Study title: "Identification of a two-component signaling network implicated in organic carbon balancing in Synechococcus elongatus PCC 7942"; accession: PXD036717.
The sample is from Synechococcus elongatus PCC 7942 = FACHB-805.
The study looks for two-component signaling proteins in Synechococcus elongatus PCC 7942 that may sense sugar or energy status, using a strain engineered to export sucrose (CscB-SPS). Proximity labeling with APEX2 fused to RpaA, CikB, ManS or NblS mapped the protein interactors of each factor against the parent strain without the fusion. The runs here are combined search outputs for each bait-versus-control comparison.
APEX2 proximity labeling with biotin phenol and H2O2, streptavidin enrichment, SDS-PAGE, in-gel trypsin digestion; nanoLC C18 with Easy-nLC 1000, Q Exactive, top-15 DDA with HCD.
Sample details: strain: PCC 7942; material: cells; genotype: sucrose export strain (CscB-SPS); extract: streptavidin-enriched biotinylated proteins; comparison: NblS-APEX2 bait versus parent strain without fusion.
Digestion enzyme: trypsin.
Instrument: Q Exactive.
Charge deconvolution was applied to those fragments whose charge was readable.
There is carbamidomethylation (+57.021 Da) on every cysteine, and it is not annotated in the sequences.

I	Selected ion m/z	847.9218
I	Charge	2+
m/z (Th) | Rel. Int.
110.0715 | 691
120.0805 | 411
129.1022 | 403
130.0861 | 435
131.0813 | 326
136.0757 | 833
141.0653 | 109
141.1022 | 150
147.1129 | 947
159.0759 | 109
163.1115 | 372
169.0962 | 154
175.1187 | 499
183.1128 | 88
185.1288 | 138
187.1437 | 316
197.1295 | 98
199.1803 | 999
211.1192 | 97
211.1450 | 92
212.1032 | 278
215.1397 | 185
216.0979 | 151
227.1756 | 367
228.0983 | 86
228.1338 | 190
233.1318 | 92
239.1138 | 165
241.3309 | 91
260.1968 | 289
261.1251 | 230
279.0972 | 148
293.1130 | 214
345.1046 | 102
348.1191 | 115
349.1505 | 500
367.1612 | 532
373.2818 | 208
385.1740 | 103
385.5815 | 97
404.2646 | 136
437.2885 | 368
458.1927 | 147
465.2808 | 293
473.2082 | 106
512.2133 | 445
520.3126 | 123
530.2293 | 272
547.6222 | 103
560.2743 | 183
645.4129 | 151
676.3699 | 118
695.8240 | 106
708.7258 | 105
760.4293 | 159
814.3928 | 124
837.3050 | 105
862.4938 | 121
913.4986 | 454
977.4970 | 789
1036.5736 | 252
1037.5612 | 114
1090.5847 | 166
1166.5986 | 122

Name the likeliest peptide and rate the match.
(-17.03)-QPGTYEYLDQITKR (firm)

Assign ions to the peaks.
175.1187 = y1, 404.2646 = y3, 645.4129 = y5, 760.4293 = y6, 1036.5736 = y8, 367.1612 = b4, 530.2293 = b5, 349.1505 = b4-H2O, 512.2133 = b5-H2O, 136.0757 = immonium Y

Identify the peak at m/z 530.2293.
The ion b5 accounts for m/z 530.2293: the first 5 residues (QPGTY), charge 1+.

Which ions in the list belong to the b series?
b4 and b5.

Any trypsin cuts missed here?
1, after K13.

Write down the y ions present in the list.
y1, y3, y5, y6 and y8.